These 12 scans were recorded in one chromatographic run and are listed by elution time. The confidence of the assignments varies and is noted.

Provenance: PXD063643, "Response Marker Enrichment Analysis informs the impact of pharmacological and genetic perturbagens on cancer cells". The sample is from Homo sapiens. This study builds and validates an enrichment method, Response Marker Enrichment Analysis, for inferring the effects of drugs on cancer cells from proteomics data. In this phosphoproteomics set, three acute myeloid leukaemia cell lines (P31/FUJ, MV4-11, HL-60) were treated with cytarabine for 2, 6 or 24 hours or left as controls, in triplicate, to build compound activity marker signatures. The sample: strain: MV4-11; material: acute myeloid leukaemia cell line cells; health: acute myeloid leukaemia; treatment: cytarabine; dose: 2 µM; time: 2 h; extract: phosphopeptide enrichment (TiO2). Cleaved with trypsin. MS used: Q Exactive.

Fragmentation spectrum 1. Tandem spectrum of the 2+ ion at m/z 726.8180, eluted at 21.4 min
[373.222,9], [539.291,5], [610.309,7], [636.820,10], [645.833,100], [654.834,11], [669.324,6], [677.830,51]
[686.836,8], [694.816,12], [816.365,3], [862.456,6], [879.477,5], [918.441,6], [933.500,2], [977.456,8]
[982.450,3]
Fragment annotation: 373.222 (y3) | 977.456 (y8) | 816.365 (b7) | 539.291 (y5-H3PO4) | 879.477 (y8-H3PO4) | 982.450 (b9-H3PO4) | 677.830 (precursor-H3PO4(2+)) | 694.816 (precursor-CH4SO(2+))
Peptide candidates:
1. (+42.01)-M(+15.99)NTAPSRPS(+79.97)PTR (fairly high)
Modified residues: acetylation on the N-terminus, oxidation on M1 and phosphorylation on S9
Calculated monoisotopic mass: 1451.6228 Da
Protein: Nuclear receptor coactivator 5 (NCOA5, Q9HCD5)
Measured neutral mass: 1451.621 Da
Order not fixed by the main ion series: M1-A4, P5-R7, P8-S9, P10-R12

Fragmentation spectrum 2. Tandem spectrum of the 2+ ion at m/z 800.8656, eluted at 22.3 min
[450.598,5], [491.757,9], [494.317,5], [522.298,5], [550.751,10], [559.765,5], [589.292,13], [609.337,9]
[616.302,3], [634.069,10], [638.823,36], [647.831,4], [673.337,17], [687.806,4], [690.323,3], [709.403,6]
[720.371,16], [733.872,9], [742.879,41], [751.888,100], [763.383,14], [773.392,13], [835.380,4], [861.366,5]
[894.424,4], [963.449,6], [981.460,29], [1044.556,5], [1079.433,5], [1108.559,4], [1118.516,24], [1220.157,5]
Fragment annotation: 861.366 (y7) | 1079.433 (y9) | 522.298 (b5) | 609.337 (b6) | 763.383 (y7-H3PO4) | 894.424 (y8-H3PO4) | 981.460 (y9-H3PO4) | 1118.516 (y10-H3PO4) | 559.765 (y10-H3PO4(2+)) | 616.302 (b12-H3PO4(2+)) | 751.888 (precursor-H3PO4(2+))
Peptide candidates:
1. ASLLHSMPTHSS(+79.97)PR (low)
2. ASLLHSMPTHS(+79.97)SPR (very low)
3. ASLLHSMPT(+79.97)HSSPR (very low)
These differ only in where the modification sits.
Protein: CLIP-associating protein 2 (CLASP2, O75122)
Measured neutral mass: 1599.717 Da

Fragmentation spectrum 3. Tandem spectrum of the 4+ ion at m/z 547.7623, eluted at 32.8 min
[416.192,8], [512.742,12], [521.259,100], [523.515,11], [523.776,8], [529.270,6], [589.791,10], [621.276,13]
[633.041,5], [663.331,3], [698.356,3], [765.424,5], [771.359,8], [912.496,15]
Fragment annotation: 529.270 (y4) | 521.259 (y9(2+)) | 589.791 (y10(2+)) | 663.331 (y11(2+)) | 771.359 (y13(2+)) | 512.742 (y9-NH3(2+)) | 765.424 (b7-H3PO4) | 912.496 (b8-H3PO4) | 416.192 (int(GSDR))
Peptide candidates:
1. RPS(+79.97)LLSEFHPGSDRPQER (medium)
2. RPSLLS(+79.97)EFHPGSDRPQER (very low)
These differ only in where the modification sits.
Protein: Nuclear receptor corepressor 1 (NCOR1, O75376)
Measured neutral mass: 2187.020 Da

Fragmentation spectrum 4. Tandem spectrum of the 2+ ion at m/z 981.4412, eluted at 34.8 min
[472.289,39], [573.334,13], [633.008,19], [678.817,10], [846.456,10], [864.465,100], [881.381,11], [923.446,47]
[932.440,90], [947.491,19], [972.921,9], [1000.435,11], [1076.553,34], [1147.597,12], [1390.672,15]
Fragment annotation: 472.289 (y4) | 573.334 (y5) | 864.465 (y8) | 881.381 (y15(2+)) | 846.456 (y8-H2O) | 947.491 (y9-H3PO4) | 1076.553 (y10-H3PO4) | 1147.597 (y11-H3PO4) | 1390.672 (y13-H3PO4) | 1000.435 (b9-H3PO4) | 932.440 (precursor-H3PO4(2+)) | 972.921 (precursor-NH3(2+))
Peptide candidates:
1. LSSWDQAET(+79.97)PGHTPSLR (high)
Modified residues: phosphorylation on T9
Calculated monoisotopic mass: 1960.8680 Da
Protein: Splicing factor 3B subunit 1 (SF3B1, O75533)
Measured neutral mass: 1960.868 Da
Order not fixed by the main ion series: L1-S2, S3-T9, P10-H12, P14-R17

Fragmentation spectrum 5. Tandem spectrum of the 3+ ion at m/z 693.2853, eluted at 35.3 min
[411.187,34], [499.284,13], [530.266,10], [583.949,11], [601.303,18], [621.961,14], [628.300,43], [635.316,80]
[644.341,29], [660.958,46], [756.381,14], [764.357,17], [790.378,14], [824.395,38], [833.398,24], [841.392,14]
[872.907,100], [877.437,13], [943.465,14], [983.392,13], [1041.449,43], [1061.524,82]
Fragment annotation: 635.316 (y5) | 764.357 (y6) | 877.437 (y7) | 1061.524 (y9)
Peptide candidates:
1. HPS(+79.97)YRS(+79.97)EPSLEPESFR (low)
2. HPS(+79.97)Y(+79.97)RSEPSLEPESFR (very low)
3. HPSY(+79.97)RS(+79.97)EPSLEPESFR (very low)
These differ only in where the modification sits.
Protein: Palmitoyltransferase ZDHHC5 (ZDHHC5, Q9C0B5)
Measured neutral mass: 2076.834 Da

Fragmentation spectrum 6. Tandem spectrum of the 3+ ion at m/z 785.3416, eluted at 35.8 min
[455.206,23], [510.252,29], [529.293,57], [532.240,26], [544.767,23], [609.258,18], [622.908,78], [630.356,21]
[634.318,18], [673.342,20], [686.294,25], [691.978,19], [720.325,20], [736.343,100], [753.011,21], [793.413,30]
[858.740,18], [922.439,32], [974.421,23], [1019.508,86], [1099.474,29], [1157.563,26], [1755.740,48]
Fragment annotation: 529.293 (y5) | 630.356 (y6) | 793.413 (y7) | 922.439 (y8) | 1019.508 (y9) | 510.252 (y9(2+)) | 544.767 (y10-H3PO4(2+)) | 532.240 (b5-H2O)
Peptide candidates:
1. YTPTSPSYSPSS(+79.97)PEYTPTSPK (low)
2. YTPTS(+79.97)PSYSPSSPEYTPTSPK (very low)
3. YT(+79.97)PTSPSYSPSSPEYTPTSPK (very low)
These differ only in where the modification sits.
Measured neutral mass: 2353.003 Da

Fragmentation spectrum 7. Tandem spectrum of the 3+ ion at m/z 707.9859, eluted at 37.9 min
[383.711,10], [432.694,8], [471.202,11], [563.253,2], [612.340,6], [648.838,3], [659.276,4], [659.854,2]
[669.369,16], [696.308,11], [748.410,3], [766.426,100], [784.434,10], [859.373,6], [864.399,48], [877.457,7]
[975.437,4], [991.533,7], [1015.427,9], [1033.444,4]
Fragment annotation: 864.399 (y8) | 432.694 (y8(2+)) | 471.202 (b4) | 696.308 (b6) | 859.373 (b7) | 1033.444 (b9) | 612.340 (y6-H3PO4) | 669.369 (y7-H3PO4) | 766.426 (y8-H3PO4) | 383.711 (y8-H3PO4(2+)) | 975.437 (y9-NH3) | 991.533 (y10-H3PO4) | 1015.427 (b9-H2O)
Peptide candidates:
1. NPQMPQYSSPQPGSALS(+79.97)PR (medium)
2. NPQMPQYSSPQPGS(+79.97)ALSPR (very low)
These differ only in where the modification sits.
Protein: AT-rich interactive domain-containing protein 1A (ARID1A, O14497)
Measured neutral mass: 2120.936 Da

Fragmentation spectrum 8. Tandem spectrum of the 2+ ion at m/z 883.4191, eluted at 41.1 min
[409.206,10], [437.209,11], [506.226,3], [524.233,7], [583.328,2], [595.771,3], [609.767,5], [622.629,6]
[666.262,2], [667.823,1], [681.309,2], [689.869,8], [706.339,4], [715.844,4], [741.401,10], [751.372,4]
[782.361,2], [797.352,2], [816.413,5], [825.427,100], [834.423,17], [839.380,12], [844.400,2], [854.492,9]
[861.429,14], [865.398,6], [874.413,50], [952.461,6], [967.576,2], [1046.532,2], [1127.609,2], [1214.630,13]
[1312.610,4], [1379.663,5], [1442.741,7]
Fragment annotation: 681.309 (y6) | 782.361 (y7) | 839.380 (y8) | 952.461 (y9) | 1312.610 (y12) | 583.328 (y6-H3PO4) | 741.401 (y8-H3PO4) | 854.492 (y9-H3PO4) | 967.576 (y10-H3PO4) | 1127.609 (y11-H3PO4) | 1214.630 (y12-H3PO4) | 1442.741 (y14-H3PO4) | 437.209 (b4-NH3) | 524.233 (b5-NH3) | 797.352 (b7-NH3) | 834.423 (precursor-H3PO4(2+)) | 874.413 (precursor-H2O(2+))
Peptide candidates:
1. QPDISC(+57.02)ILGTGGKS(+79.97)PR (high)
Modified residues: carbamidomethylation on C6 and phosphorylation on S14
Calculated monoisotopic mass: 1764.8230 Da
Protein: Nuclear pore complex protein Nup107 (NUP107, P57740)
Measured neutral mass: 1764.824 Da
Order not fixed by the main ion series: Q1-I4, S5-I7, G11-R16

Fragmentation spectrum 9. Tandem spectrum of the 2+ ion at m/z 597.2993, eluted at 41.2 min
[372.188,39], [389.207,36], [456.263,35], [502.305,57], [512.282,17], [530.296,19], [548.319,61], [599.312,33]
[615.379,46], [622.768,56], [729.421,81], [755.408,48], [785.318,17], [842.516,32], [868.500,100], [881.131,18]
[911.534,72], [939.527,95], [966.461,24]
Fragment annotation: 389.207 (y3) | 502.305 (y4) | 615.379 (y5) | 729.421 (y6) | 842.516 (y7) | 372.188 (y3-NH3) | 911.534 (y8-H3PO4) | 456.263 (y8-H3PO4(2+)) | 548.319 (precursor-H3PO4(2+))
Peptide candidates:
1. SPS(+79.97)LNLLQNK (fairly high)
2. S(+79.97)PSLNLLQNK (very low)
These differ only in where the modification sits.
Modified residues: phosphorylation on S3
Calculated monoisotopic mass: 1192.5853 Da
Protein: Receptor-interacting serine/threonine-protein kinase 2 (RIPK2, O43353)
Measured neutral mass: 1192.584 Da
Order not fixed by the main ion series: S1-S3, Q8-K10

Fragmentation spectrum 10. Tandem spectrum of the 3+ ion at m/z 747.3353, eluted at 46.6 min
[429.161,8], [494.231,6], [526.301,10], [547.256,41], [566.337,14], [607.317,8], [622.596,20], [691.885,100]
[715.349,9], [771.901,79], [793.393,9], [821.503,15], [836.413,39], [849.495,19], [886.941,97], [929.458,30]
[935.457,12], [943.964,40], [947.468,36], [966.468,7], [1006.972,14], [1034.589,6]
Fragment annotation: 526.301 (y9(2+)) | 691.885 (y12(2+)) | 771.901 (y13(2+)) | 836.413 (y14(2+)) | 886.941 (y15(2+)) | 943.964 (y16(2+)) | 1034.589 (y9-NH3) | 935.457 (y16-NH3(2+))
Peptide candidates:
1. S(+79.97)WNTEC(+57.02)PSFPGERPLQVR (fairly high)
Modified residues: phosphorylation on S1 and carbamidomethylation on C6
Calculated monoisotopic mass: 2238.9882 Da
Protein: DNA repair-scaffolding protein (SPIDR, Q14159)
Measured neutral mass: 2238.984 Da
Order not fixed by the main ion series: S1-W2, P7-F9, P10-R18

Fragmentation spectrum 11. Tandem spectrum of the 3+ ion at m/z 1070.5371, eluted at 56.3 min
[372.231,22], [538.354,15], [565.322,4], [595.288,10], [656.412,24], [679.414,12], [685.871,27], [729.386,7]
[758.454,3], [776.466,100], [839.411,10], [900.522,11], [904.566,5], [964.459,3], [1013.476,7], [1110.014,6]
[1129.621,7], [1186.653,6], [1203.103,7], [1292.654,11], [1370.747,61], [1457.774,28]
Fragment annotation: 372.231 (y3) | 679.414 (y6) | 776.466 (y7) | 1129.621 (y10) | 565.322 (y10(2+)) | 1186.653 (y11) | 1370.747 (y13) | 685.871 (y13(2+)) | 1457.774 (y14) | 729.386 (y14(2+)) | 656.412 (b6) | 900.522 (b8)
Peptide candidates:
1. KLFAPVPFPS(+79.97)GSTEDVSPSGPQQPPPLPQK (very low)
2. KLFAPVPFPSGS(+79.97)TEDVSPSGPQQPPPLPQK (very low)
3. KLFAPVPFPSGST(+79.97)EDVSPSGPQQPPPLPQK (very low)
These differ only in where the modification sits.
Protein: Inactive tyrosine-protein kinase PRAG1 (PRAG1, Q86YV5)
Measured neutral mass: 3208.589 Da

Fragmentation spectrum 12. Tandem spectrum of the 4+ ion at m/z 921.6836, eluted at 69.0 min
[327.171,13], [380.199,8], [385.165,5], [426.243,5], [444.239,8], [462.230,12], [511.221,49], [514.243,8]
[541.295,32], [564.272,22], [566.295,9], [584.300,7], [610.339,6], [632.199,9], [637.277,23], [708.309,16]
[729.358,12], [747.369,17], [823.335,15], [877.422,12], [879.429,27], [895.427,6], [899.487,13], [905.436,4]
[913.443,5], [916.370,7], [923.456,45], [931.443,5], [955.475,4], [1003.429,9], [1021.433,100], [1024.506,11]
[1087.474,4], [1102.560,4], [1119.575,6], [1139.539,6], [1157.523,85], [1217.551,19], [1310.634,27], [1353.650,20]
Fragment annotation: 637.277 (y5) | 708.309 (y6) | 823.335 (y7) | 1021.433 (y9) | 511.221 (y9(2+)) | 1217.551 (y11) | 584.300 (b7) | 747.369 (b8) | 931.443 (b10) | 1310.634 (b14) | 610.339 (y6-H3PO4) | 923.456 (y9-H3PO4) | 1003.429 (y9-H2O) | 462.230 (y9-H3PO4(2+)) | 1119.575 (y11-H3PO4) | 566.295 (b7-H2O) | 729.358 (b8-H2O) | 913.443 (b10-H2O)
Peptide candidates:
1. GGATPLSYPSPGPQPPGPSWTATFDPVPTDAPTS(+79.97)PR (medium)
2. GGATPLSYPSPGPQPPGPSWTATFDPVPTDAPT(+79.97)SPR (very low)
These differ only in where the modification sits.
Protein: Serine/threonine-protein phosphatase 6 regulatory subunit 1 (PPP6R1, Q9UPN7)
Measured neutral mass: 3682.705 Da